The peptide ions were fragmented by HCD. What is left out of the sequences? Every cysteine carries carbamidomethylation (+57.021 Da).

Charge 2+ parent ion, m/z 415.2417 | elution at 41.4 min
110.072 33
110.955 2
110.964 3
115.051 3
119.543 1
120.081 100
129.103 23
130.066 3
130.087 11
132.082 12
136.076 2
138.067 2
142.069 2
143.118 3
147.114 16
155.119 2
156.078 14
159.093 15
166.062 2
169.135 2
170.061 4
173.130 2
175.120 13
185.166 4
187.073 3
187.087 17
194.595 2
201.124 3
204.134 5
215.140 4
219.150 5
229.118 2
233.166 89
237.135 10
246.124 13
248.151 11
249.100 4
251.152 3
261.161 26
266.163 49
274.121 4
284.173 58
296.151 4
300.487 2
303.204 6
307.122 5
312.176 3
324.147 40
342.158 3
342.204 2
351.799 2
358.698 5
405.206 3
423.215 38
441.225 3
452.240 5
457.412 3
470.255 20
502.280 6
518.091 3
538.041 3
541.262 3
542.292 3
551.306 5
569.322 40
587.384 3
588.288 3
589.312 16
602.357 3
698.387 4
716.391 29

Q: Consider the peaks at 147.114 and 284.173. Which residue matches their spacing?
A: For a gap of 137.059, the match is histidine (H), with residue mass 137.059.

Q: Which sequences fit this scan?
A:
1) LFVWHK [0.98]

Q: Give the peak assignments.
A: {"120.08": "imm F", "233.17": "a2", "284.17": "y2", "266.16": "y2-H2O", "569.32": "y4", "324.15": "WH internal", "423.22": "VWH internal", "110.07": "imm H", "716.39": "y5", "261.16": "b2", "129.10": "y1-H2O", "470.26": "y3", "147.11": "y1", "159.09": "imm W", "130.09": "y1-NH3", "358.70": "y5^2", "452.24": "y3-H2O", "296.15": "WH-CO internal"}

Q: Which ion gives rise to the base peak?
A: The peak at m/z 120.081 is assigned to imm F, which represents the immonium ion of phenylalanine.

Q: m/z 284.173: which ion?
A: m/z 284.173 is assigned as y2, that is, the last 2 residues (HK), charge 1+.

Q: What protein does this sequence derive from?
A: Peptidyl-prolyl cis-trans isomerase FKBP10 (FKBP10, Q96AY3), residues 494 to 499.

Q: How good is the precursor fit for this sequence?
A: With a calculated m/z of 415.2396, the error comes to +5.1 ppm.